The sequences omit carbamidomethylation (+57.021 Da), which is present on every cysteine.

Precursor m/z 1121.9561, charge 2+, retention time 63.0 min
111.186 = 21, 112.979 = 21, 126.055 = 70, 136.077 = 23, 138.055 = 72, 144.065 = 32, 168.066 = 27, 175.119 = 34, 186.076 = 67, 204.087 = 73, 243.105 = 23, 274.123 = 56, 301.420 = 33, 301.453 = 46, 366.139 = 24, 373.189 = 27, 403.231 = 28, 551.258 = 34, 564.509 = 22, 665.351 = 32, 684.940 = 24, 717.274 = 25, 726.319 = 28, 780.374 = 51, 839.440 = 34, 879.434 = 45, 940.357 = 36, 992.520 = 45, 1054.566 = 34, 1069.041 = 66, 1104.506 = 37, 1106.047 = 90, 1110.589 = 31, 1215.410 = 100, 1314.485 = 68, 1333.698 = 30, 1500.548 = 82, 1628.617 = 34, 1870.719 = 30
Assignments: 175.119 y1 +R | 940.357 y8 | 1215.410 y10 +CD | 1314.485 y11 +V | 1500.548 y12 +W | 1628.617 y13 +Q | 1870.719 y15 +NQ | 274.123 b2 +LC | 373.189 b3 +V | 726.319 b6-NH3
Possible identities:
#1 LCVNQQWVCDGFNDCGDR (90%)
Modifications: only the fixed ones; Formula: C91H135N29O32S3; Monoisotopic mass: 2241.8990 Da; Precursor error: -0.6 ppm; Matched intensity: 30%; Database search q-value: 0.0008; Species: Danio rerio

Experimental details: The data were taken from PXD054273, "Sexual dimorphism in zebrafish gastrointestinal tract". The sample derives from Danio rerio. The sample: material: gastrointestinal tract. The digestion used trypsin. The fragmentation method was HCD, and the measurements were made on Q Exactive HF.